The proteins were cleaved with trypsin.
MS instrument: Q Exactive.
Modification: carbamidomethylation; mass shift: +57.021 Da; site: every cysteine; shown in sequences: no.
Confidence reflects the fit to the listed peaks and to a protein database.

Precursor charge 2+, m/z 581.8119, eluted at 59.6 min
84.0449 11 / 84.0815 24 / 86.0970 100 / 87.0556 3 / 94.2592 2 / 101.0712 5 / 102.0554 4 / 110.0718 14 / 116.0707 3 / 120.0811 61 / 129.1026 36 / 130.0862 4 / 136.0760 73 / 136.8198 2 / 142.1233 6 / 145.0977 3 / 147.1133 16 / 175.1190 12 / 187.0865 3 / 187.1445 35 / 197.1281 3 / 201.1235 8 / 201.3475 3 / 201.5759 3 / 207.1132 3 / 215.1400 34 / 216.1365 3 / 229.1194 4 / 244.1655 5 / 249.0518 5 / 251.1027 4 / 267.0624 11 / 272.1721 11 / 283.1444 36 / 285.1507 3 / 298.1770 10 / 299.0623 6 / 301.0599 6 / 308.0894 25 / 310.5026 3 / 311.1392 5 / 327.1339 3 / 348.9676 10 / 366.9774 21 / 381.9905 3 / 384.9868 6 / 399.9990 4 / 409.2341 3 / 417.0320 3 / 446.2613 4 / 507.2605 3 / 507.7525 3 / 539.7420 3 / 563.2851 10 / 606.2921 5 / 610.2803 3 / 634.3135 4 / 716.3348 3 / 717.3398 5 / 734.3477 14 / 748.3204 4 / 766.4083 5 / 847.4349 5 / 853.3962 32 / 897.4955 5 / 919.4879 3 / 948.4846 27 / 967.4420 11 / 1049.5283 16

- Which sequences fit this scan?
  ITTLQCLGEK
Estimated probability: 99%
Lower-ranked matches: n/a

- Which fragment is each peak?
  * 84.0449 = imm. E-H2O
* 84.0815 = imm. K-NH3
* 86.0970 = imm. L/I
* 101.0712 = imm. Q
* 102.0554 = imm. E
* 129.1026 = y1-H2O
* 130.0862 = y1-NH3
* 147.1133 = y1
* 187.1445 = a2
* 197.1281 = b2-H2O
* 215.1400 = b2
* 298.1770 = b3-H2O
* 446.2613 = y4
* 606.2921 = y5
* 716.3348 = y6-H2O
* 734.3477 = y6
* 847.4349 = y7
* 948.4846 = y8
* 1049.5283 = y9

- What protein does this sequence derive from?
  Secreted protein (8043579, B7QMQ9, Ixodes scapularis), residues 31 to 40.

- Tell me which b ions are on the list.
  b2.

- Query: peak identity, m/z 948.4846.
  That peak, m/z 948.4846, is y8: the last 8 residues (TLQCLGEK), charge 1+.

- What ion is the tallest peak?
  mz=86.0970; ion=imm. L/I; description=the immonium ion of leucine or isoleucine